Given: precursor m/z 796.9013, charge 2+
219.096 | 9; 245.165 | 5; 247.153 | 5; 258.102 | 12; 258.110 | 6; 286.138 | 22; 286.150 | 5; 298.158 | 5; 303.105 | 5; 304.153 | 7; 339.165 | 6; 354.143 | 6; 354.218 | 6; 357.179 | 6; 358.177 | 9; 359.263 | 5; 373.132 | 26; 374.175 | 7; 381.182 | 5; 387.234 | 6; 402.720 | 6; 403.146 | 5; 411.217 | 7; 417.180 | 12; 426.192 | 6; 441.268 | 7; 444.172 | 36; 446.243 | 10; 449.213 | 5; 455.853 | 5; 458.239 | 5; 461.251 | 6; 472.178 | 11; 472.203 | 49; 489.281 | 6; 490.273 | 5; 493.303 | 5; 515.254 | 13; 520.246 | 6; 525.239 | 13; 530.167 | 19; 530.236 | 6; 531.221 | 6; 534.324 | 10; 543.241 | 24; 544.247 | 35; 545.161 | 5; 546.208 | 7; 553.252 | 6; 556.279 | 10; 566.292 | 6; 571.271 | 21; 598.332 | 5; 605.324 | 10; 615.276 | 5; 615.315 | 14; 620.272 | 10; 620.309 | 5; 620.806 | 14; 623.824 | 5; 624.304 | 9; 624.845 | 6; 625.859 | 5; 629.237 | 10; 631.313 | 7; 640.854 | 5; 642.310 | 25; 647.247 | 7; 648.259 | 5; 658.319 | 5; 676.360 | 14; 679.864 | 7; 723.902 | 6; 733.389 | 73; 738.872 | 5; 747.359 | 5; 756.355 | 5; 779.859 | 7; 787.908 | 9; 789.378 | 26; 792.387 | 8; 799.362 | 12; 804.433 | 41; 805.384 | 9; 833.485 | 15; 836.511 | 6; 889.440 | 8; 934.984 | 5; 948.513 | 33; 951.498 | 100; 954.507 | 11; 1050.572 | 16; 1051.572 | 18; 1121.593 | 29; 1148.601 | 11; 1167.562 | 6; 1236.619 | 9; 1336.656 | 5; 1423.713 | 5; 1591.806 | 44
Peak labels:
359.26 y3
605.32 y5
676.36 y6
733.39 y7
804.43 y8
402.72 y8++
951.50 y9
1050.57 y10
1121.59 y11
1236.62 y12
747.36 y15++
286.14 b3
357.18 b4
472.20 b5
543.24 b6
642.31 b7
789.38 b8
339.17 b4-H2O
525.24 b6-H2O
624.30 b7-H2O
787.91 prec-H2O++
258.11 internal-ADA
373.13 internal-ADAD
1051.57 y10 13C
Proposed sequence: VADADAVFAGADMIVK
Est. probability: 99%
Mods: none; Molecular formula: C70H113N17O23S; Calculated monoisotopic mass: 1591.7916 Da; Precursor mass error: -2.2 ppm; Cleavages seen: 11 of 15; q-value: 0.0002; Species: Caulobacter vibrioides; Peptide ends: one end was not made by the enzyme

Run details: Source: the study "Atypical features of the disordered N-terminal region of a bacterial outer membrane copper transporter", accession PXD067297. The material is from Caulobacter vibrioides NA1000. Sample details: strain: NA1000; medium: PYE. The protein sample was treated with trypsin for digestion. Run on timsTOF Pro.